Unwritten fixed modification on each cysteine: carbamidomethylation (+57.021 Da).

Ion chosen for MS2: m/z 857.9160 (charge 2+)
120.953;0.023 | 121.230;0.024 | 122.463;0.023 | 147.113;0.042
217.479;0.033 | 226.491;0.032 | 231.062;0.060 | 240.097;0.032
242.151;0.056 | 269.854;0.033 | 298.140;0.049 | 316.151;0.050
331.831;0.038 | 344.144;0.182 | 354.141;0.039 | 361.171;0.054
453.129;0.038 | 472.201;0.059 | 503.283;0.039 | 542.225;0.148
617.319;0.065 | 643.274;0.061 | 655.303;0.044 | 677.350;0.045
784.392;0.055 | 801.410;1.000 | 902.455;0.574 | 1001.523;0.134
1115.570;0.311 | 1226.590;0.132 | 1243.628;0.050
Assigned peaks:
147.113: y1 +K
503.283: y4 +QDI
617.319: y5 +N
801.410: y7 +PS
902.455: y8 +T
1001.523: y9 +V
1115.570: y10 +N
1243.628: y11 +Q
231.062: b2 +N[Deamidated]D
344.144: b3 +L
472.201: b4 +Q
784.392: y7-17
1226.590: y11-17
677.350: y12-18^2
316.151: a3
242.151: int(LQ)
655.303: int(PSNQDI)
Interpretation: N[Deamidated]DLQQNVTPSNQDIK
Posterior probability: 0.98
Chemical formula: C70H115N21O29
Calculated monoisotopic mass: 1713.8170 Da
Precursor error: +0.3 ppm
Explained intensity: 82%
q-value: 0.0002
From protein: Juvenile hormone esterase-like isoform X1 (LOC113498447, A0A7E5W0T6)
Organism: Trichoplusia ni
Measured neutral mass: 1713.817 Da

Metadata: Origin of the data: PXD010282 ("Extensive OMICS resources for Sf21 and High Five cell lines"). Species in the dataset: Spodoptera frugiperda and Trichoplusia ni. The sample was digested using trypsin. Charge deconvolution was applied to those fragments whose charge was readable.